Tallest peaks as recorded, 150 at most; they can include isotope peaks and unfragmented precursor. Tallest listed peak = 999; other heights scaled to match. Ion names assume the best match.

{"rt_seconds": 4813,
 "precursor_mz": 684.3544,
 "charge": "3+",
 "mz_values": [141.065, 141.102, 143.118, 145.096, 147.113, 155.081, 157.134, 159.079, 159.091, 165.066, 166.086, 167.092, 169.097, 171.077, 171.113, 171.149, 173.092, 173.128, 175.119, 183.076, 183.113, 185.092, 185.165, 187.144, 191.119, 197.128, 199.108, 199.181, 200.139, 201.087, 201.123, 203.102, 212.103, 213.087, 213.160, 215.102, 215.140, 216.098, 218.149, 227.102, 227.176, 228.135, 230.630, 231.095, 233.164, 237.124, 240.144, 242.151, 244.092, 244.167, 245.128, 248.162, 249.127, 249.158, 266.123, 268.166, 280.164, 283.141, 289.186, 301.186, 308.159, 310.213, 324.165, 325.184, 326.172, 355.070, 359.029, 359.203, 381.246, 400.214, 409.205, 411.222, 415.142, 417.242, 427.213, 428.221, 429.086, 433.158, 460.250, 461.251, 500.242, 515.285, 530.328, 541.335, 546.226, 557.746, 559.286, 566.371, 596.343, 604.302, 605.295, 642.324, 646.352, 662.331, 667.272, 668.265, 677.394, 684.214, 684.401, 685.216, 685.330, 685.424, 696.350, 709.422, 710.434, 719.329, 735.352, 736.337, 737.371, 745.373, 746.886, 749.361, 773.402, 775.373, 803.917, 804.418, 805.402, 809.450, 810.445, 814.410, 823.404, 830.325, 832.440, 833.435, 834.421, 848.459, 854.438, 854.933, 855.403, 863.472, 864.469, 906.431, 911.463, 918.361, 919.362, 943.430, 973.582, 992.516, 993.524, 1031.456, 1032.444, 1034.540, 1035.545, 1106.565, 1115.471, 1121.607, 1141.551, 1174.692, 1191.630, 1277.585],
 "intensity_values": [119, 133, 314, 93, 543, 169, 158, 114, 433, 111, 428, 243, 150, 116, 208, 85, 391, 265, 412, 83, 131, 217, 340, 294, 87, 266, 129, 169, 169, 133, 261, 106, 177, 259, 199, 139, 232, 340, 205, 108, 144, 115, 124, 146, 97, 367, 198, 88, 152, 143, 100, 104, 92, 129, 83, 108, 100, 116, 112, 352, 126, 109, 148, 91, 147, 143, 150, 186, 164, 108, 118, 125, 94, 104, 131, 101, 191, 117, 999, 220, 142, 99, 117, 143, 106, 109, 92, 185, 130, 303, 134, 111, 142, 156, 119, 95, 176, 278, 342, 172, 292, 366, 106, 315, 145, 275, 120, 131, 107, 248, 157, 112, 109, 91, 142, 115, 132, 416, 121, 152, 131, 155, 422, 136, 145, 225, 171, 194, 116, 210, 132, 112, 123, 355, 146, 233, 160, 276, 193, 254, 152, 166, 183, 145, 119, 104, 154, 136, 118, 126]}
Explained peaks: 147.113 y1; 218.149 y2; 289.186 y3; 145.096 y3^2; 417.242 y4; 530.328 y5; 677.394 y6; 863.472 y7; 992.516 y8; 1191.630 y10; 746.886 y13^2; 803.917 y14^2; 854.438 y15^2; 231.095 b2; 200.139 y2-H2O; 201.123 y2-NH3; 400.214 y4-NH3; 213.087 b2-H2O; 326.172 b3-H2O; 427.213 b4-H2O; 203.102 a2; 159.091 immonium W; 804.418 y14^2 13C; 854.933 y15^2 13C; 864.469 y7 13C; 993.524 y8 13C
First choice: ETITNAETAKEWFLQAAK
Estimated confidence: 99%
Modified residues: none
Chemical formula: C92H143N23O30
Theoretical neutral mass: 2050.0371 Da
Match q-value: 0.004
Species: Homo sapiens

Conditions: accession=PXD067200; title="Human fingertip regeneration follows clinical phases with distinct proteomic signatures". Sample: Homo sapiens. Conditions of this sample: material: wound fluid; clinical group: fingertip amputation wound; treatment: silicone finger cap. Digestion of the proteins employed trypsin. Instrument of acquisition: Q Exactive HF.